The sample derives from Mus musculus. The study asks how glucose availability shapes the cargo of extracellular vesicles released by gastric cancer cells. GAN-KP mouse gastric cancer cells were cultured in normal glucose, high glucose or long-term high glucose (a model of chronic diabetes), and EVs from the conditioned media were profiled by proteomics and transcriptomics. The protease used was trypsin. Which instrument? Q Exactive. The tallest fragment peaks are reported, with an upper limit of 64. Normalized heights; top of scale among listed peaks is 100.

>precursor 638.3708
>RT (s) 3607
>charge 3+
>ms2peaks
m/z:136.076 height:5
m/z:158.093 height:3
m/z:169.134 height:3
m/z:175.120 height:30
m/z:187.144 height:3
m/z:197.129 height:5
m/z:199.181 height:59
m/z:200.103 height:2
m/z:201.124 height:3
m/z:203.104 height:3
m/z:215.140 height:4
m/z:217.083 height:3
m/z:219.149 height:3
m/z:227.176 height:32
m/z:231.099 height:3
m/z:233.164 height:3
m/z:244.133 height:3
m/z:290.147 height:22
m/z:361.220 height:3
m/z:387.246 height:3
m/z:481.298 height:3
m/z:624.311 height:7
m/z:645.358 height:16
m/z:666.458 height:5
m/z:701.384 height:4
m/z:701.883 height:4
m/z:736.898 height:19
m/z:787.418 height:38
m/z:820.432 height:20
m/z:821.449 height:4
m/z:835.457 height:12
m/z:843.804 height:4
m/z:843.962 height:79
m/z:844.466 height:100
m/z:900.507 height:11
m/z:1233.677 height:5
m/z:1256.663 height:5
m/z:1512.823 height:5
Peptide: IILTAQPFRLDLLEDR
Estimated probability: 0.99
Lower-ranked matches: nothing close
Molecular formula: C87H145N23O25
Calculated monoisotopic mass: 1912.0782 Da
Matched intensity: 83%
Source protein: Neutral alpha-glucosidase AB (Ganab, Q8BHN3)
Protein positions: 149-164
Species: Mus musculus
Observed mass: 1912.091 Da
Order taken from the database: Q6-D11, L12-E14
Annotated peaks:
mz,ion
158.093,y1-NH3
175.120,y1
187.144,LT-CO internal
197.129,LT-H2O internal
199.181,a2
200.103,AQ internal
215.140,LT internal
227.176,b2
290.147,y2
645.358,y5
701.384,y11^2+
701.883,y11^2+ 13C
736.898,y12^2+
787.418,y13^2+
835.457,y14-NH3^2+
843.962,y14^2+
844.466,y14^2+ 13C
900.507,y15^2+
1256.663,y10-NH3